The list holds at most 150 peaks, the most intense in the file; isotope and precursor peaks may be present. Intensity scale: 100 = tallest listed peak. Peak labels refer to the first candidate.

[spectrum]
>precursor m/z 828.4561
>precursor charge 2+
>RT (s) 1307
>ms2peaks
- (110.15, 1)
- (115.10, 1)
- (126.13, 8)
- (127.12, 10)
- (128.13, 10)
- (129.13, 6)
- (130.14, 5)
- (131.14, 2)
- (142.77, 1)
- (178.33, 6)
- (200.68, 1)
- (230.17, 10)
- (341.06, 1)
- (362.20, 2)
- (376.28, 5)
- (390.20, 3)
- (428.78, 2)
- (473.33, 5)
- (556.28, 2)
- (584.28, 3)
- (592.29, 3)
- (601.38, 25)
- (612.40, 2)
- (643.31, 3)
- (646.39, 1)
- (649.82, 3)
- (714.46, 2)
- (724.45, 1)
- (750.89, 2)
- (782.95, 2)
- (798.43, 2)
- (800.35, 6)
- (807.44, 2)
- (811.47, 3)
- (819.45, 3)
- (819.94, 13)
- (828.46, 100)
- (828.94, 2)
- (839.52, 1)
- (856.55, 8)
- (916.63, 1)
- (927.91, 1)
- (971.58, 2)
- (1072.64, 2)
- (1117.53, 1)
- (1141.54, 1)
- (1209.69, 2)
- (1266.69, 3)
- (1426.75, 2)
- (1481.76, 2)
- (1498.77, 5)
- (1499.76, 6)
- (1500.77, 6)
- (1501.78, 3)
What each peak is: 376.28 y1 | 473.33 y2 | 856.55 y5 | 428.78 y5^2 | 971.58 y6 | 1072.64 y7 | 1209.69 y8 | 1266.69 y9 | 390.20 b1 | 584.28 b3 | 800.35 b5 | 592.29 b8^2 | 612.40 y3-NH3 | 839.52 y5-NH3 | 362.20 a1 | 556.28 a3 | 819.45 prec-H2O^2 | 819.94 prec-NH3^2 | 828.46 prec^2 | 230.17 cleaved tag | 126.13 reporter | 127.12 reporter | 128.13 reporter | 129.13 reporter | 130.14 reporter | 131.14 reporter
Match: (tmt)-C(cam)GHTN(deam)NLRPK(tmt) (prob. 99%)
Mods: a TMT 6/10/11-plex tag on the N-terminus, carbamidomethylation on C1, deamidation on N5 and a TMT 6/10/11-plex tag on K10
Chemical formula: C64[13C]8H120N20[15N]2O20S
Calculated monoisotopic mass: 1654.8979 Da
Error: -0.2 ppm
Cleavages seen: 7 of 9
Taxon: Homo sapiens
Neutral mass: 1654.898 Da
Order taken from the database: N6-R8

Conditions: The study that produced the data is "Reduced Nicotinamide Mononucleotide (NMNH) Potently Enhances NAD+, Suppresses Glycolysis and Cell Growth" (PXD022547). Species sampled: Homo sapiens. Experimental condition: material: cultured cells. Enzyme used for proteolysis: trypsin. The fragmentation method was HCD, and the measurements were made on Orbitrap Fusion Lumos.